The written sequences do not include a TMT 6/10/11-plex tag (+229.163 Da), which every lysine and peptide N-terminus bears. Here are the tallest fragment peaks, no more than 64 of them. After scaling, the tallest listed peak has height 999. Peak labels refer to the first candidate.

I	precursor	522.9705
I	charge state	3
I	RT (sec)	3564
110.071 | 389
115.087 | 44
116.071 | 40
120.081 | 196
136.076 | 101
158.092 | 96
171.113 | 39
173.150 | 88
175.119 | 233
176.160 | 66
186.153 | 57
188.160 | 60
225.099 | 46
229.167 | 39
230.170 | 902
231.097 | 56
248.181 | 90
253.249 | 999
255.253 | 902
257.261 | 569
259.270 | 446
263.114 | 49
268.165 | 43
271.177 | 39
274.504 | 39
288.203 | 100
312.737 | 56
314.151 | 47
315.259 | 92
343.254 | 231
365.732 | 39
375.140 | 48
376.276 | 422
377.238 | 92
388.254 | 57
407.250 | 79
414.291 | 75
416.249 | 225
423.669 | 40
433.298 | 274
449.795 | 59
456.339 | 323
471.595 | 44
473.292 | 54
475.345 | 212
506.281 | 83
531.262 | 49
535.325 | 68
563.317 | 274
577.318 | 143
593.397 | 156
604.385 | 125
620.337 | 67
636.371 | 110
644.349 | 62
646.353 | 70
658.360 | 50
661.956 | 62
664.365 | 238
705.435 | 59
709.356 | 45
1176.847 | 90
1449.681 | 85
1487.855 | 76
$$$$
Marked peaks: y1 at 376.28; y2 at 475.35; y3 at 604.39; y4 at 705.44; b1 at 416.25; b2 at 563.32; b3 at 664.37; b3-H2O at 646.35; a1 at 388.25; a2 at 535.33; a3 at 636.37; immonium F at 120.08; intact tag at 230.17
Plausible peptides:
* WFTPTTEVK, secure, 99%
Calculated mass: 1565.8859 Da
Intensity explained: 29%
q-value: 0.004
From protein: Uncharacterized protein (KIW84_061705, A0A9D4W350)
Position in protein: 68-76

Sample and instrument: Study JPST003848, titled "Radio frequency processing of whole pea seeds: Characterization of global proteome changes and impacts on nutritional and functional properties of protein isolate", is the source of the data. Sample species: Lathyrus oleraceus subsp. oleraceus. Experimental condition: material: seed protein isolate. Proteolysis was carried out with trypsin. These spectra were measured on Q Exactive.